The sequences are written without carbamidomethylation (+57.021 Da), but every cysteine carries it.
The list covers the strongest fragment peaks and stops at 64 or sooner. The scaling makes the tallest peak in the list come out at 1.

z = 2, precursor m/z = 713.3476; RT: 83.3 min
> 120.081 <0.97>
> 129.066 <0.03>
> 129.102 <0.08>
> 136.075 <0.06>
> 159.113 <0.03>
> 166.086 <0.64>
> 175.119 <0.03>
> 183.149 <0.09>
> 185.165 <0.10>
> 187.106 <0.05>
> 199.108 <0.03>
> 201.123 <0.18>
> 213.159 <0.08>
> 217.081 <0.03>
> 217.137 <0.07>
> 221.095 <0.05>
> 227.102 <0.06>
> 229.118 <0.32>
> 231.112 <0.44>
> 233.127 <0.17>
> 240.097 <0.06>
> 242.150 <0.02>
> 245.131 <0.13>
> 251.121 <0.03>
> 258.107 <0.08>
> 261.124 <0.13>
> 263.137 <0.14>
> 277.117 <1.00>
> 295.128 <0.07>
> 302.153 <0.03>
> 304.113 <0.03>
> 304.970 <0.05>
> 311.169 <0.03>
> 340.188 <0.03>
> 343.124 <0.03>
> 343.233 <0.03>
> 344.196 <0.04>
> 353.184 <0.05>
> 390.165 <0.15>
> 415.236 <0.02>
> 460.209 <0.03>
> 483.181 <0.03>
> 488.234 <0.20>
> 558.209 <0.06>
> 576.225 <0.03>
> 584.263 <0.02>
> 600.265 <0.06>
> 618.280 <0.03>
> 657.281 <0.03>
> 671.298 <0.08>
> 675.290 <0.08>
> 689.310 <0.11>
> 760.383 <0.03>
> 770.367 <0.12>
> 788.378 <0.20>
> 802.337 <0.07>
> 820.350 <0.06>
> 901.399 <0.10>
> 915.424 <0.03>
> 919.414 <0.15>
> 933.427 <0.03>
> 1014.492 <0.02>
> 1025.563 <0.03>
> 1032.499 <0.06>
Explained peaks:
166.086 → y(1) +F
295.128 → y(2) +E
187.106 → b(2) +VS
460.209 → b(5) +DTG
618.280 → b(7) +SA
675.290 → b(8) +G
788.378 → b(9) +L
919.414 → b(10) +M
1032.499 → b(11) +L
277.117 → y(2)-H2O
600.265 → b(7)-H2O
657.281 → b(8)-H2O
770.367 → b(9)-H2O
901.399 → b(10)-H2O
1014.492 → b(11)-H2O
159.113 → a(2)
760.383 → a(9)
129.066 → int(AG)
185.165 → int(LV-CO)
201.123 → int(VE-CO)
213.159 → int(LV)
217.081 → int(DT)
217.137 → int(LM-CO)
229.118 → int(VE)
242.150 → int(AGL)
245.131 → int(LM)
302.153 → int(GLM)
304.113 → int(SDT)
344.196 → int(MLV)
415.236 → int(GLML)
120.081 → F immonium
Best hit: VSDTGSAGLMLVEF (0.99)
Matched intensity: 65% | Taxon: Mus musculus | Precursor neutral mass: 1424.681 Da | Peptide ends: one end was not made by the enzyme | Order taken from the database: V1-S2, D3-G5, S6-A7

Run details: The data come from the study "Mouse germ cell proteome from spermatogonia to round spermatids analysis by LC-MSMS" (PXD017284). The sample is from Mus musculus. Lysis in urea/thiourea/SDS buffer, DTT reduction, IAM alkylation, trypsin digestion; high-pH reversed-phase fractionation into five fractions; Ultimate 3000 nanoLC with Q Exactive HF data-dependent MS/MS. The sample: material: male germ cells; time: round spermatids; fraction: fraction 1. The proteins were cleaved with trypsin. Tandem mass spectra were obtained on Q Exactive HF by means of HCD fragmentation.